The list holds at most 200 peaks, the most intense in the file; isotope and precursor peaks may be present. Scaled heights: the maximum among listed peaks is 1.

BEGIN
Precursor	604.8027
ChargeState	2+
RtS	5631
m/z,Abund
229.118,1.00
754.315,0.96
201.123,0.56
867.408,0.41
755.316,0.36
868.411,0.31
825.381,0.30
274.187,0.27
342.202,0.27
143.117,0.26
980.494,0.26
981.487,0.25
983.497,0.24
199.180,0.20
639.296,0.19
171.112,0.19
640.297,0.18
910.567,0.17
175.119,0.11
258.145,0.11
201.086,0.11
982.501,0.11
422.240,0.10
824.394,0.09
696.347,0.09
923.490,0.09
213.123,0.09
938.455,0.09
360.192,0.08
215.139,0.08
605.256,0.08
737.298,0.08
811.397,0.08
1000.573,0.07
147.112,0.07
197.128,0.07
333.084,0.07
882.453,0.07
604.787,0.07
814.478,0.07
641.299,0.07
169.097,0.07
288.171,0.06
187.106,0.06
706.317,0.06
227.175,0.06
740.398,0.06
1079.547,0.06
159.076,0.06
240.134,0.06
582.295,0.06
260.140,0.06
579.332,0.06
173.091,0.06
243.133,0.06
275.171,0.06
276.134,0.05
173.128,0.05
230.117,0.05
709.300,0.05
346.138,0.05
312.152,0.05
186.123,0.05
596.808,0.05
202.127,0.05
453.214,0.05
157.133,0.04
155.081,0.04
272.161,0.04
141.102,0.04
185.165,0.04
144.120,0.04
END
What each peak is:
m/z 147.112: y1
m/z 275.171: y2
m/z 422.240: y3
m/z 639.296: y5
m/z 754.315: y6
m/z 867.408: y7
m/z 980.494: y8
m/z 229.118: b2
m/z 342.202: b3
m/z 258.145: y2-17
m/z 737.298: y6-17
m/z 201.123: a2
m/z 199.180: internal LL-28
m/z 215.139: internal EL-28
m/z 227.175: internal LL
m/z 243.133: internal EL
m/z 276.134: internal FQ
m/z 333.084: internal N[Deamidated]GC[Carbamidomethyl]
m/z 202.127: a2 13C
m/z 755.316: y6 13C
m/z 868.411: y7 13C
Sequences that fit:
1. VELLN[Deamidated]GC[Carbamidomethyl]FQK - high
Modified residues: deamidation on N5 and carbamidomethylation on C7 | Elemental formula: C53H85N13O17S | Calculated monoisotopic mass: 1207.5907 Da | Error: +0.1 ppm | Intensity explained: 53% | Cleavages seen: 7 of 9 | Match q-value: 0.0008 | Taxon: Bdellovibrio bacteriovorus | Measured neutral mass: 1207.591 Da

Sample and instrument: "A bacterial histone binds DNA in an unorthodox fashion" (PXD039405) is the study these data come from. The proteins had been digested by trypsin. Precursor fragmentation: HCD.